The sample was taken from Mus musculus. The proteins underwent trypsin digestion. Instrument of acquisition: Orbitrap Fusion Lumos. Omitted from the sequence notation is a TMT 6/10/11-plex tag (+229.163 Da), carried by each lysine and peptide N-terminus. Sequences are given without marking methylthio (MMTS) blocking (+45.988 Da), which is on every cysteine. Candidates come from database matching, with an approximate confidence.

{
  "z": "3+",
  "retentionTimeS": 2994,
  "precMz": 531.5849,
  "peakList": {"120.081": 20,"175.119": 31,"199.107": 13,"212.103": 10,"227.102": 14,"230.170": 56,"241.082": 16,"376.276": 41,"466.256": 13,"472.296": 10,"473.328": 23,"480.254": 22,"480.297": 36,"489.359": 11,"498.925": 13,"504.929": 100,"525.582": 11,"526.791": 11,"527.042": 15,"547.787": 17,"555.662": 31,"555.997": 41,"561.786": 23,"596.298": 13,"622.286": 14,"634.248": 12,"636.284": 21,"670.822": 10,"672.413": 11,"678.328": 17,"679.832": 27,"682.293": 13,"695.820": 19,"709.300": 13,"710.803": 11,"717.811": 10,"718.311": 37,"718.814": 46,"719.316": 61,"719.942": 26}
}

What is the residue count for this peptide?
The peptide is 7 residues long.

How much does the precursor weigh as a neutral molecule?
Take the m/z, subtract 1.00728, multiply what remains by 3, and you get 1591.733 Da.

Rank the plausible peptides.
Y(+79.97)KEYCFR
Estimated confidence: 0.98

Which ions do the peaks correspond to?
175.119 is y(1), 634.248 is y(4), 480.254 is b(3)++, 561.786 is b(4)++, 636.284 is b(5)++, 498.925 is precursor-H3PO4+++, 525.582 is precursor-H2O+++, 120.081 is imm F, 230.170 is whole tag

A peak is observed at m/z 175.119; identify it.
m/z 175.119 is identified as y(1), representing the last residue (R), charge 1+.

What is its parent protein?
Titin (Ttn, A2ASS6), residues 30597 to 30603.

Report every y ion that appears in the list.
y1 and y4.